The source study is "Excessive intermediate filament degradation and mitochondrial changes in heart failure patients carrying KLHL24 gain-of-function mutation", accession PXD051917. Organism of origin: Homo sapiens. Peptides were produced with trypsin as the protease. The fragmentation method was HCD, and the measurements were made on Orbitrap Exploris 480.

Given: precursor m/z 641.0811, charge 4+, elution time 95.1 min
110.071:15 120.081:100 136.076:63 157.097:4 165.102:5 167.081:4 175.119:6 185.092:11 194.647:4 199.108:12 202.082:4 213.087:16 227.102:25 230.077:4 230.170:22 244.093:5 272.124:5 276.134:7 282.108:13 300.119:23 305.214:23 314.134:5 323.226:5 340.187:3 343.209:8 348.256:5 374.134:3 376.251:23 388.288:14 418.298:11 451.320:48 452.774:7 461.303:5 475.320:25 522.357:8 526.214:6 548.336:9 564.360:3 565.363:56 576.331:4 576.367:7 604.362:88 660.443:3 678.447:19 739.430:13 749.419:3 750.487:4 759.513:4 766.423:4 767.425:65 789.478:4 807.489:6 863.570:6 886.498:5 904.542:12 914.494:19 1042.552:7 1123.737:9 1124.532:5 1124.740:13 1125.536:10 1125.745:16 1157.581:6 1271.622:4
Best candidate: (+304.21)-AVEYFQDNSPDSPELNK(+304.21), secure
Theoretical neutral mass: 2560.2942 Da; Explained intensity: 80%; Species: Homo sapiens; Order taken from the database: S9-S12
Ion assignments:
451.320: y1+
565.363: y2+
678.447: y3+
807.489: y4+
904.542: y5+
452.774: y5++
376.251: b1+
475.320: b2+
604.362: b3+
767.425: b4+
914.494: b5+
1042.552: b6+
1157.581: b7+
1271.622: b8+
548.336: y2-NH3+
789.478: y4-H2O+
749.419: b4-H2O+
348.256: a1+
576.367: a3+
739.430: a4+
886.498: a5+
157.097: SP-CO internal
167.081: SP-H2O internal
185.092: SP internal
199.108: PE-CO internal
202.082: NS internal
213.087: PD internal
227.102: PE internal
230.077: DN internal
244.093: QD internal
276.134: FQ internal
282.108: SPD-H2O internal
300.119: SPD internal
314.134: SPE internal
340.187: PEL internal
526.214: PDSPE internal
120.081: immonium F
136.076: immonium Y
305.214: tag ion